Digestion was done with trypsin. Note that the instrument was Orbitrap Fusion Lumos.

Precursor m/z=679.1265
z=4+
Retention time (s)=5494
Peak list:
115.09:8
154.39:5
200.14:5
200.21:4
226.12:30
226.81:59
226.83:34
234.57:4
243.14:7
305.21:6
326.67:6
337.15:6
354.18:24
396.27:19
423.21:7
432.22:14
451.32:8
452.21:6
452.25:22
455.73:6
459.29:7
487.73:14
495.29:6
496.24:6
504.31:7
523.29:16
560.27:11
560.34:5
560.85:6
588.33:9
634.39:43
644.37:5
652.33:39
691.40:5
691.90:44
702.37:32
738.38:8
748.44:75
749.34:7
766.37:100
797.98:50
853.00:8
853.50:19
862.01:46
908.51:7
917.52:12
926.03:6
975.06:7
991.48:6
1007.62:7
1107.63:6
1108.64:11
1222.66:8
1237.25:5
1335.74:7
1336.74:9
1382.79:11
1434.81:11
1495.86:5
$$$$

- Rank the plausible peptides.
  (+304.21)-M(+15.99)AENPQQVLDFLTDLAK(+304.21)R (very strong)

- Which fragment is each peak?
  226.12 is internal-PQ | 305.21 is whole tag | 354.18 is internal-PQQ | 396.27 is y4 2+ | 452.25 is b1 | 459.29 is b2-CH4SO | 495.29 is a2 | 504.31 is y6 2+ | 523.29 is b2 | 560.85 is y7 2+ | 588.33 is b3-CH4SO | 634.39 is y8 2+ | 652.33 is b3 | 691.90 is y9 2+ | 702.37 is b4-CH4SO | 738.38 is a4 | 748.44 is y10 2+ | 749.34 is b4-NH3 | 766.37 is b4 | 797.98 is y11 2+ | 853.00 is y12-H2O 2+ | 853.50 is y12-NH3 2+ | 862.01 is y12 2+ | 917.52 is y13-NH3 2+ | 926.03 is y13 2+ | 991.48 is b6 | 1007.62 is y6 | 1382.79 is y9 | 1495.86 is y10

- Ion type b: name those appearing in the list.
  b1, b2, b3, b4 and b6.

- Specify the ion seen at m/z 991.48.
  Assignment for m/z 991.48: b6, i.e. the first 6 residues (MAENPQ), charge 1+.

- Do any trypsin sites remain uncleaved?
  The enzyme failed to cut after K17, giving a count of 1.

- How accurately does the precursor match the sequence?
  Theoretical m/z = 679.1264, thus error = +0.1 ppm.